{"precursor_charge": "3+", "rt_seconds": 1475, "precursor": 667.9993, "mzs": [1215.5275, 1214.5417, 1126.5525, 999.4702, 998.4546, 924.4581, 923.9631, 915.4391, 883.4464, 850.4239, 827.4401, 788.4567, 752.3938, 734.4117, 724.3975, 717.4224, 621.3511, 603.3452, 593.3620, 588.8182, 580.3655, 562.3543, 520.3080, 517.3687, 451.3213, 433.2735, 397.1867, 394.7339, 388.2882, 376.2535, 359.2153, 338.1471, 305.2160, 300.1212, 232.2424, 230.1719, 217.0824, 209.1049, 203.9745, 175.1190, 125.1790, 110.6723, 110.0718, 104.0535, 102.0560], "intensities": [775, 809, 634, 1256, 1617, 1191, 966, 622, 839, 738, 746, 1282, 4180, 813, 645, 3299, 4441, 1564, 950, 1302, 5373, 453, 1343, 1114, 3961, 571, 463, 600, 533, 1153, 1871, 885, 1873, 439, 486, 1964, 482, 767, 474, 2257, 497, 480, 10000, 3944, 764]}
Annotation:
mz,ion
451.3213,y1 +K(tmtpro)
580.3655,y2 +E
717.4224,y3 +H
359.2153,y3²⁺
788.4567,y4 +A
394.7339,y4²⁺
376.2535,b1 +(tmtpro)-A
433.2735,b2 +G
520.3080,b3 +S
621.3511,b4 +T
752.3938,b5 +M
883.4464,b6 +M
998.4546,b7 +D
1214.5417,b9 +SE
562.3543,y2-H2O
603.3452,b4-H2O
593.3620,a4
724.3975,a5
209.1049,internal AH
217.0824,internal SE
338.1471,internal EAH
102.0560,immonium E
104.0535,immonium M
110.0718,immonium H
305.2160,whole tag
Leading candidate: (tmtpro)-AGSTMMDSEAHEK(tmtpro)
Reliability: 0.90
Next best: none close
Chemical formula: C70[13C]14H138N18[15N]4O29S2; Matched intensity: 75%; Cleavages seen: 11 of 12; Protein: Mitochondrial nicotinamide adenine dinucleotide transporter SLC25A51 (Slc25a51, A2AKW0); Position in protein: 14-26; Measured neutral mass: 2000.976 Da; Stretches of unproven order: S8-E9

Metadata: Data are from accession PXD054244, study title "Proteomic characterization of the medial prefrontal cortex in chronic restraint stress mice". Organism of origin: Mus musculus. Recorded for this sample: material: medial prefrontal cortex. Digestion enzyme: trypsin. Instrument = Orbitrap Fusion Lumos.